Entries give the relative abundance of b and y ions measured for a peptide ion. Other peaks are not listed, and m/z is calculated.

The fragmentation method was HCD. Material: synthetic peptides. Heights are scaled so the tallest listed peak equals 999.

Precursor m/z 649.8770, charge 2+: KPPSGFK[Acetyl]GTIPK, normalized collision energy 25
mz[147.11]=30 [y1]
mz[226.15]=130 [b2]
mz[244.17]=350 [y2]
mz[357.25]=10 [y3]
mz[537.30]=50 [y10++]
mz[576.82]=30 [b11++]
mz[585.83]=999 [y11++]
mz[942.50]=40 [b9]
mz[1055.59]=340 [b10]
mz[1073.60]=250 [y10]
mz[1170.65]=60 [y11]

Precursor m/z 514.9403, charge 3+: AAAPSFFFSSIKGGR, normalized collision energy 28
mz[143.08]=444 [b2]
mz[214.12]=148 [b3]
mz[289.16]=86 [y3]
mz[352.71]=25 [y7++]
mz[417.26]=86 [y4]
mz[426.24]=86 [y8++]
mz[499.77]=210 [y9++]
mz[530.34]=37 [y5]
mz[573.31]=333 [y10++]
mz[616.82]=604 [y11++]
mz[656.34]=49 [b13++]
mz[665.35]=999 [y12++]
mz[700.87]=259 [y13++]
mz[704.40]=197 [y7]
mz[736.39]=25 [y14++]
mz[851.47]=173 [y8]
mz[998.54]=123 [y9]
mz[1145.61]=37 [y10]
mz[1232.64]=49 [y11]

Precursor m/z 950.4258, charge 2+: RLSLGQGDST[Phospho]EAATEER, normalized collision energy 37
mz[175.12]=609 [y1]
mz[304.16]=679 [y2]
mz[433.20]=90 [y3]
mz[470.31]=80 [b4]
mz[534.25]=120 [y4]
mz[605.29]=120 [y5]
mz[655.39]=90 [b6]
mz[676.33]=380 [y6]
mz[805.37]=250 [y7]
mz[827.44]=999 [b8]

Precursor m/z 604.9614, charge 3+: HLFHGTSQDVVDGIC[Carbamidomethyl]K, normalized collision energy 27
mz[147.11]=93 [y1]
mz[251.15]=93 [b2]
mz[268.14]=41 [b4++]
mz[296.65]=82 [b5++]
mz[307.14]=196 [y2]
mz[347.18]=144 [b6++]
mz[390.69]=41 [b7++]
mz[398.22]=41 [b3]
mz[454.72]=155 [b8++]
mz[477.25]=175 [y4]
mz[512.24]=999 [b9++]
mz[517.25]=21 [y9++]
mz[535.28]=31 [b4]
mz[561.77]=299 [b10++]
mz[592.28]=299 [y5]
mz[611.30]=72 [b11++]
mz[668.82]=124 [b12++]
mz[691.34]=412 [y6]
mz[693.35]=41 [b6]
mz[697.33]=124 [b13++]
mz[781.87]=82 [y14++]
mz[790.41]=144 [y7]
mz[838.41]=41 [y15++]
mz[905.44]=237 [y8]
mz[1023.46]=82 [b9]
mz[1033.50]=72 [y9]
mz[1120.53]=93 [y10]

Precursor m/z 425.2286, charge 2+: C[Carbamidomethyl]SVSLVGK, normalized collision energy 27
mz[147.11]=130 [y1]
mz[204.13]=899 [y2]
mz[248.07]=430 [b2]
mz[301.70]=30 [y6++]
mz[303.20]=460 [y3]
mz[347.14]=130 [b3]
mz[416.29]=200 [y4]
mz[434.17]=60 [b4]
mz[503.32]=999 [y5]
mz[547.25]=30 [b5]
mz[602.39]=789 [y6]
mz[689.42]=480 [y7]

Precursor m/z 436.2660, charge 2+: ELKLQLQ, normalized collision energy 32
mz[147.08]=999 [y1]
mz[243.13]=60 [b2]
mz[260.16]=250 [y2]
mz[371.23]=40 [b3]
mz[612.37]=150 [b5]
mz[629.40]=160 [y5]
mz[725.46]=60 [b6]
mz[742.48]=40 [y6]

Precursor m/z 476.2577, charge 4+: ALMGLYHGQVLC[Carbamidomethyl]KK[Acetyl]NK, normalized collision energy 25
mz[185.13]=120 [b2]
mz[418.56]=10 [y10+++]
mz[472.92]=30 [y11+++]
mz[510.61]=40 [y12+++]
mz[529.62]=350 [y13+++]
mz[558.81]=50 [y9++]
mz[573.30]=999 [y14+++]
mz[611.00]=50 [y15+++]
mz[627.34]=90 [y10++]
mz[708.87]=90 [y11++]
mz[719.39]=40 [y5]
mz[765.42]=30 [y12++]
mz[786.40]=10 [b7]
mz[793.93]=180 [y13++]
mz[832.47]=10 [y6]
mz[859.45]=10 [y14++]

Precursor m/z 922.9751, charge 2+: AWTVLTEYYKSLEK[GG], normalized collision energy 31
mz[258.12]=669 [b2]
mz[261.16]=639 [y1]
mz[359.17]=709 [b3]
mz[390.20]=230 [y2]
mz[458.24]=230 [b4]
mz[503.28]=100 [y3]
mz[571.32]=150 [b5]
mz[590.31]=230 [y4]
mz[672.37]=70 [b6]
mz[718.41]=460 [y5]
mz[794.42]=50 [y12++]
mz[881.47]=430 [y6]
mz[964.48]=70 [b8]
mz[1044.54]=539 [y7]
mz[1127.54]=150 [b9]
mz[1173.58]=460 [y8]
mz[1274.63]=999 [y9]
mz[1342.67]=70 [b11]
mz[1387.71]=679 [y10]
mz[1486.78]=180 [y11]
mz[1584.79]=80 [b13]
mz[1587.83]=100 [y12]

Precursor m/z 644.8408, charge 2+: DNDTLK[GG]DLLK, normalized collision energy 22
mz[147.11]=539 [y1]
mz[230.08]=490 [b2]
mz[260.20]=290 [y2]
mz[345.10]=380 [b3]
mz[373.28]=220 [y3]
mz[446.15]=400 [b4]
mz[488.31]=609 [y4]
mz[530.31]=250 [y8++]
mz[559.24]=340 [b5]
mz[587.33]=569 [y9++]
mz[730.45]=999 [y5]
mz[801.37]=230 [b6]
mz[843.53]=619 [y6]
mz[944.58]=490 [y7]
mz[1029.48]=250 [b8]
mz[1059.60]=360 [y8]
mz[1142.57]=440 [b9]

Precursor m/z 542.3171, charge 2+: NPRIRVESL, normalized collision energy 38
mz[132.10]=649 [y1]
mz[212.10]=110 [b2]
mz[219.13]=999 [y2]
mz[302.18]=110 [y5++]
mz[319.20]=599 [b5++]
mz[348.18]=50 [y3]
mz[368.20]=230 [b3]
mz[368.73]=80 [b6++]
mz[433.25]=759 [b7++]
mz[436.77]=170 [y7++]
mz[447.24]=90 [y4]
mz[476.77]=889 [b8++]
mz[481.29]=110 [b4]
mz[485.30]=420 [y8++]
mz[603.35]=749 [y5]
mz[637.39]=60 [b5]
mz[716.43]=899 [y6]

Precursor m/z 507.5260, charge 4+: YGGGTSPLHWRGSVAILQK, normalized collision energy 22
mz[221.09]=135 [b2]
mz[502.30]=19 [y13+++]
mz[531.31]=38 [y14+++]
mz[564.99]=19 [y15+++]
mz[579.34]=38 [y10++]
mz[584.00]=58 [y16+++]
mz[603.00]=519 [y17+++]
mz[622.01]=999 [y18+++]
mz[647.87]=58 [y11++]
mz[752.94]=58 [y13++]
mz[796.46]=38 [y14++]